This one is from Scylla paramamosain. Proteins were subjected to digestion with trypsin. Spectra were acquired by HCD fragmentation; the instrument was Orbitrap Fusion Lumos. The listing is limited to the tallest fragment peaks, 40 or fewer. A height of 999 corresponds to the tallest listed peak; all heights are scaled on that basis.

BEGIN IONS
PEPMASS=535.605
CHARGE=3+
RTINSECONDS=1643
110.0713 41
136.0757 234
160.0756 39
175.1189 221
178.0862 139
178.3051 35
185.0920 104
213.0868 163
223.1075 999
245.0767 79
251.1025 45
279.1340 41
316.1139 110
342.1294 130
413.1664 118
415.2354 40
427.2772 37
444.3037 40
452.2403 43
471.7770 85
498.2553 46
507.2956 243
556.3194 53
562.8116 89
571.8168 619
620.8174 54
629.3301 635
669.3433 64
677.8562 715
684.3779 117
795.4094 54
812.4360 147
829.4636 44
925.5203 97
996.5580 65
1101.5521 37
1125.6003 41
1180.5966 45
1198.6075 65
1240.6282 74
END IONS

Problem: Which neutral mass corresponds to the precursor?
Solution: A neutral mass of 1603.793 Da follows from (m/z − 1.00728) × 3.

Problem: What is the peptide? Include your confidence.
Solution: SYPDEALQQELRR
Certainty: almost certain

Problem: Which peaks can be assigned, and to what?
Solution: 223.1075 [a2+], 677.8562 [y11++], 629.3301 [y10++], 571.8168 [y9++], 507.2956 [y8++], 136.0757 [Imm-Y], 175.1189 [y1+], 213.0868 [internal PD], 812.4360 [y6-NH3+], 342.1294 [internal PDE], 413.1664 [internal PDEA], 684.3779 [y5-NH3+], 316.1139 [internal DEA], 185.0920 [internal PD-CO], 925.5203 [y7-NH3+], 562.8116 [y9-H2O++], 471.7770 [y7++], 245.0767 [internal DE], 1240.6282 [y10-NH3+], 996.5580 [y8-NH3+], 669.3433 [y11-NH3++], 620.8174 [y10-NH3++], 556.3194 [y4-NH3+], 251.1025 [b2+], 829.4636 [y6+], 452.2403 [y11+++], 1125.6003 [y9-NH3+], 415.2354 [y6++], 444.3037 [y3+], 427.2772 [y3-NH3+]